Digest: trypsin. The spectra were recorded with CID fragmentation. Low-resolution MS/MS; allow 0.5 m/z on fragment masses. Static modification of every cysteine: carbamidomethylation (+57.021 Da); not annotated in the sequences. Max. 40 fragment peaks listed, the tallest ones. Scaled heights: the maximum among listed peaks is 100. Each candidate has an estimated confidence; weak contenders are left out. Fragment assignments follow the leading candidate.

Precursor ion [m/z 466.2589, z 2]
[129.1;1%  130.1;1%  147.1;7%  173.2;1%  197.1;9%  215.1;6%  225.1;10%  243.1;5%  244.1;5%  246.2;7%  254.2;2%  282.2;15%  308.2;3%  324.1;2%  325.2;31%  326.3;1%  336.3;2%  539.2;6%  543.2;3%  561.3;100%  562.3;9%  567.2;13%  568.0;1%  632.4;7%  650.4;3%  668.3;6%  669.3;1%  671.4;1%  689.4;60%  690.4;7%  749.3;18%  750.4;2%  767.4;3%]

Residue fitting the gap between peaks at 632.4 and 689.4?
Subtraction gives 57.0, which matches the residue mass of glycine (G) (57.0).

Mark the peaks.
- y1 +K, 147.1
- y2 +V, 246.2
- y5 +DVT, 561.3
- y6 +A, 632.4
- y7 +G, 689.4
- b2 +EI, 243.1
- y1-H2O, 129.1
- y5-H2O, 543.2
- y7-H2O, 671.4
- b2-H2O, 225.1
- b3-H2O, 282.2
- b6-H2O, 567.2
- b7-H2O, 668.3
- b8-H2O, 767.4
- a2, 215.1
- y5 isotope, 562.3
- b6-H2O isotope, 568.0
- y7 isotope, 690.4

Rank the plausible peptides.
EIGADVTVK [0.99]

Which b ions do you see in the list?
b2.

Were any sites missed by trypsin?
The peptide contains none.

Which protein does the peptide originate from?
Elongation factor Ts (tsf, P61331, Bdellovibrio bacteriovorus), residues 271 to 279.

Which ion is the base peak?
It is y5 at m/z 561.3: the last 5 residues (DVTVK), charge 1+.